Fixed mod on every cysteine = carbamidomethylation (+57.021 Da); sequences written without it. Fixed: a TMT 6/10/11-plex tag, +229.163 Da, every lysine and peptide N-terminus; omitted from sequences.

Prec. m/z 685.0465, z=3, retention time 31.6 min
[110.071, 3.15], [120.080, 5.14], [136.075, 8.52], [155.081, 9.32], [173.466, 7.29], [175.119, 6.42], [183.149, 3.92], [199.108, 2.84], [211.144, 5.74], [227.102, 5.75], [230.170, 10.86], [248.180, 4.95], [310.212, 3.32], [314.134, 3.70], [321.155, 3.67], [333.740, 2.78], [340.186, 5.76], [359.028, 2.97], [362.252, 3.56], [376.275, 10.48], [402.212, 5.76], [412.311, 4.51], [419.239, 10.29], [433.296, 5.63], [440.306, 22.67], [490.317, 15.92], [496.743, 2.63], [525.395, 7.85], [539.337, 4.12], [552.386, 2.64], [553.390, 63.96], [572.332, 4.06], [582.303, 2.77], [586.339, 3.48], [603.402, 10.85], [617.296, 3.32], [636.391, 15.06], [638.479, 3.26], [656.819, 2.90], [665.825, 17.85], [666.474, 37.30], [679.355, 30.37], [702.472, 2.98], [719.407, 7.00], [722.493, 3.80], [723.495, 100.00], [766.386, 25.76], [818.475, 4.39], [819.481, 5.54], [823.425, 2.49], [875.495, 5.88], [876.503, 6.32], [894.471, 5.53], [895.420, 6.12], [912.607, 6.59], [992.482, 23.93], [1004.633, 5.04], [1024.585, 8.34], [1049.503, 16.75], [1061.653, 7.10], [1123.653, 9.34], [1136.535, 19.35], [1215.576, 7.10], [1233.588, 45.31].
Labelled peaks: 175.119 is y1, 419.239 is y3, 582.303 is y4, 679.355 is y5, 766.386 is y6, 992.482 is y8, 496.743 is y8^2+, 1049.503 is y9, 1136.535 is y10, 1233.588 is y11, 617.296 is y11^2+, 665.825 is y12^2+, 440.306 is b2, 553.390 is b3, 666.474 is b4, 723.495 is b5, 1004.633 is b8, 1061.653 is b9, 402.212 is y3-NH3, 1215.576 is y11-H2O, 656.819 is y12-H2O^2+, 412.311 is a2, 525.395 is a3, 638.479 is a4, 155.081 is GP internal, 199.108 is PE-CO internal, 227.102 is PE internal, 314.134 is PES internal, 120.080 is immonium F, 136.075 is immonium Y, 230.170 is cleaved tag
Best candidate: PLLIGPPSGPESPYPFR [near certain, 99%]
Modifications: only the fixed ones; Molecular formula: C95[13C]4H150N21[15N]O25; Theoretical neutral mass: 2052.1247 Da; Mass error: -3.4 ppm; Intensity explained: 73%; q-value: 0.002; Protein's organism: Chaetomium thermophilum; Order taken from the database: P1-L2, P10-E11, P15-F16

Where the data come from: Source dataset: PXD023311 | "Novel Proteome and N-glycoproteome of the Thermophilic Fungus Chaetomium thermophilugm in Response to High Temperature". Biological source: Thermochaetoides thermophila. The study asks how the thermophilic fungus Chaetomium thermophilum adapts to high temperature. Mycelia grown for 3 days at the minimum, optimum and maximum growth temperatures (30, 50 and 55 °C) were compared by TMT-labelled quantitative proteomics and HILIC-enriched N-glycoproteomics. The digestion used trypsin. The spectra come from Q Exactive Plus, and fragmentation was by HCD.